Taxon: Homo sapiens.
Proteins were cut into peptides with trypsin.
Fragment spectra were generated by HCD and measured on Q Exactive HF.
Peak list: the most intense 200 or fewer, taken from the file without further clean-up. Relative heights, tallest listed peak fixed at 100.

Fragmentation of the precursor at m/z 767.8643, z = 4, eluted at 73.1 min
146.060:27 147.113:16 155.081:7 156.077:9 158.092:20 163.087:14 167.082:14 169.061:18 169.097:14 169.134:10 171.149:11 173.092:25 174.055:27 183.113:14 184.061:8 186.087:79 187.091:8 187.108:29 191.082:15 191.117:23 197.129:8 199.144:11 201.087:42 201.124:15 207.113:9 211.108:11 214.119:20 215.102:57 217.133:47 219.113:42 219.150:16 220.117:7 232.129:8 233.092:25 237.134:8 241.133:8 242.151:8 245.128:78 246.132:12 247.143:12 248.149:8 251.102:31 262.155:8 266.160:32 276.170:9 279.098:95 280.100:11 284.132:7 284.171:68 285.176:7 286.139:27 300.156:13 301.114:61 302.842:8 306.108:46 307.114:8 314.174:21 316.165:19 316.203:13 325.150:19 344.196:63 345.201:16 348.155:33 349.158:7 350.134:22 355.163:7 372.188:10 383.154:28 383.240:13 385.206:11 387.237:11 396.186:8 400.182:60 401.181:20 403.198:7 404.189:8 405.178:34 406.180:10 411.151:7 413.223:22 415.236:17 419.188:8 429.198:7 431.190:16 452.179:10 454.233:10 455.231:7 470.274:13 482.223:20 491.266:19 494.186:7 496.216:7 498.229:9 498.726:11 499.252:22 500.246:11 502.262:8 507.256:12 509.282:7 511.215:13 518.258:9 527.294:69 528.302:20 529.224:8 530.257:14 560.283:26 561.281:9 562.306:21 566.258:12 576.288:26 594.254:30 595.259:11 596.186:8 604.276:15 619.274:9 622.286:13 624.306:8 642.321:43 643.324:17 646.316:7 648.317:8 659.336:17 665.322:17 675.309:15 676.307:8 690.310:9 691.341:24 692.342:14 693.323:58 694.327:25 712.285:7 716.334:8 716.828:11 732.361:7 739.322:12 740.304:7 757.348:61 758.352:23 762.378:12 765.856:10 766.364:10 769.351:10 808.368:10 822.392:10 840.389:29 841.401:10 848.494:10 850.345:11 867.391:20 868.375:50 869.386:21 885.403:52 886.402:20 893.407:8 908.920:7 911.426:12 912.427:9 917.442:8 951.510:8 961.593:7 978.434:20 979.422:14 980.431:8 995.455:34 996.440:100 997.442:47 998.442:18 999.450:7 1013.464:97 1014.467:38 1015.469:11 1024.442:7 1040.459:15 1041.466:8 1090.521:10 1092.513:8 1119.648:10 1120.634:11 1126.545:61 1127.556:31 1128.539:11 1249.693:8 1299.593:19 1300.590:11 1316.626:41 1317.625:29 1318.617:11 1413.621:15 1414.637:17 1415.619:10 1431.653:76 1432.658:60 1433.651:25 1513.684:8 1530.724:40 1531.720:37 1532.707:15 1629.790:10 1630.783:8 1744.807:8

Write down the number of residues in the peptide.
27 amino acid residues.

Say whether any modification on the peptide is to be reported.
Yes, record oxidation to kynurenine on W17.

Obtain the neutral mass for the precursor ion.
By the relation M = (m/z − 1.00728) × 4, M is 3067.428 Da.

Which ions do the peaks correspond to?
147.113 y1, 158.092 int(NA-CO), 169.097 int(AP), 171.149 int(VV-CO), 173.092 int(AE-CO), 186.087 int(NA), 187.091 int(NA)+i, 187.108 int(SV), 191.117 int(FA-CO), 199.144 int(VV), 201.087 int(AE), 214.119 int(VN), 215.102 int(DV), 217.133 int(PF-CO), 219.113 int(FA), 219.150 int(FV-CO), 220.117 int(FA)+i, 237.134 int(VH), 242.151 int(IQ), 245.128 int(PF), 246.132 int(PF)+i, 247.143 int(FV), 251.102 a2, 266.160 y2-H2O, 279.098 b2, 280.100 b2+i, 284.171 y2, 285.176 y2+i, 286.139 int(ADV), 300.156 int(AEV), 301.114 int(NAD), 306.108 int(DW(kyn)), 307.114 int(DW(kyn))+i, 316.165 int(APF), 344.196 int(PFV), 345.201 int(PFV)+i, 348.155 int(FAE), 349.158 int(FAE)+i, 350.134 b3, 383.240 y3, 385.206 int(ADVV), 400.182 int(VNAD), 405.178 int(VDW(kyn)), 406.180 int(VDW(kyn))+i, 415.236 int(APFV), 429.198 int(DVVD), 431.190 int(DAPF), 470.274 y4, 491.266 int(PFVF), 498.229 y9-H2O^2, 498.726 y9-NH3^2, 509.282 y5-H2O, 518.258 int(VDW(kyn)I), 527.294 y5, 528.302 y5+i, 560.283 int(W(kyn)IQQ), 562.306 int(PFVFA), 566.258 a5, 594.254 b5, 595.259 b5+i, 624.306 y6-H2O, 642.321 y6, 643.324 y6+i, 675.309 b6-H2O, 676.307 b6-H2O+i, 691.341 int(PFVFAE), 692.342 int(PFVFAE)+i, 693.323 b6, 694.327 b6+i, 716.334 y12^2, 757.348 y7, 758.352 y7+i, 765.856 y13^2, 766.364 y13^2+i, 822.392 b7-H2O, 840.389 b7, 867.391 y8-H2O, 868.375 y8-NH3, 869.386 y8-NH3+i, 885.403 y8, 886.402 y8+i, 893.407 b8-H2O, 911.426 b8, 912.427 b8+i, 995.455 y9-H2O, 996.440 y9-NH3, 997.442 y9-NH3+i, 998.442 y9-NH3+2i, 999.450 y9-NH3+3i, 1013.464 y9, 1014.467 y9+i, 1015.469 y9+2i, 1040.459 b9, 1041.466 b9+i, 1126.545 y10, 1127.556 y10+i, 1299.593 y11-NH3, 1300.590 y11-NH3+i, 1316.626 y11, 1317.625 y11+i, 1318.617 y11+2i, 1413.621 y12-H2O, 1414.637 y12-NH3, 1431.653 y12, 1432.658 y12+i, 1433.651 y12+2i, 1513.684 y13-NH3, 1530.724 y13, 1531.720 y13+i, 1629.790 y14, 1630.783 y14+i, 1744.807 y15

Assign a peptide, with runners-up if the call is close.
#1 YDAPFVFAEVNADVVDW(kyn)IQQDDGSVHK - very likely, 90%